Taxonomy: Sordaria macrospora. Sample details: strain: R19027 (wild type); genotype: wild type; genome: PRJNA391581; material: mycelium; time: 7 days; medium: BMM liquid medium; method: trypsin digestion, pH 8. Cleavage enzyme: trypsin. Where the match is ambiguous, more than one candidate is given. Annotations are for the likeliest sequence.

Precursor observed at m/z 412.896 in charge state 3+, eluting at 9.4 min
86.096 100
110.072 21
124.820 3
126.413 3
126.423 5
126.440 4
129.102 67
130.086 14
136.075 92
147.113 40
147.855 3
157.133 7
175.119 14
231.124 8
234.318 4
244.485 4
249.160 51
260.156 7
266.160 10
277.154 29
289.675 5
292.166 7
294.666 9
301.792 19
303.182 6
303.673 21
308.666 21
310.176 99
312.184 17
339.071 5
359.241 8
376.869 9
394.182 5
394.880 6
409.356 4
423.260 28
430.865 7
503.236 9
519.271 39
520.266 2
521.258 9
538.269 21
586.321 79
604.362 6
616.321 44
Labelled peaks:
147.11 y1
310.18 y2
423.26 y3
586.32 y4
266.16 b2
538.27 b5
129.10 y1-H2O
130.09 y1-NH3
292.17 y2-H2O
520.27 b5-H2O
249.16 internal LY-CO
277.15 internal LY
86.10 imm(L/I)
110.07 imm(H)
136.08 imm(Y)
Peptide candidates: {"KHANSLYIYK": "confident"}
PTMs: none
Theoretical neutral mass: 1235.6663 Da
Intensity explained: 68%
Bonds covered: 6 of 9
Protein match: Mediator of RNA polymerase II transcription subunit 1 (SMACR_05560, A0A8S8ZW10)
Protein's organism: Sordaria macrospora
Neutral mass: 1235.666 Da
Residues whose order the peaks leave open: K1-H2, A3-S5